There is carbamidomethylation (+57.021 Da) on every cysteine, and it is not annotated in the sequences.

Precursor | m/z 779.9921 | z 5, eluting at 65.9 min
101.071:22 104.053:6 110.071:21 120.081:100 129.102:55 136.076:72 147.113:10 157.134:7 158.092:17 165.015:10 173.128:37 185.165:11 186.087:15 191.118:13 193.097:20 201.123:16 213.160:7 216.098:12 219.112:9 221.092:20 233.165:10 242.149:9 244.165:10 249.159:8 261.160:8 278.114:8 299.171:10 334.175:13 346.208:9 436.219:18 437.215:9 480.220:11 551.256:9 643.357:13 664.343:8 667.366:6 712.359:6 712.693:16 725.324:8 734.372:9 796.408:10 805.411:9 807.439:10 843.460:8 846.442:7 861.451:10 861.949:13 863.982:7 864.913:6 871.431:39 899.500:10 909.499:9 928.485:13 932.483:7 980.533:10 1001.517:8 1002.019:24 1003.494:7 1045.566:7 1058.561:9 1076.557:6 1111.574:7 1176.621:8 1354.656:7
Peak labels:
104.053 imm. M
110.071 imm. H
120.081 imm. F
136.076 imm. Y
158.092 a2
186.087 b2
242.149 int AIG
299.171 b3
667.366 y6
734.372 y13^2+
796.408 y7
864.913 y15^2+
909.499 y8
980.533 y9
1003.494 y17^2+
1111.574 y10
1354.656 y12
Proposed peptides:
#1 NAIGGKFPLYNLGFGNNLNYNFLENMALENHGLAR (confidence 90%)
Mods: none
Precursor mass error: -0.6 ppm
Share of listed intensity explained: 35%
Neutral mass: 3894.924 Da

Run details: Cleavage enzyme: trypsin. The mass spectrometer was Q Exactive HF-X.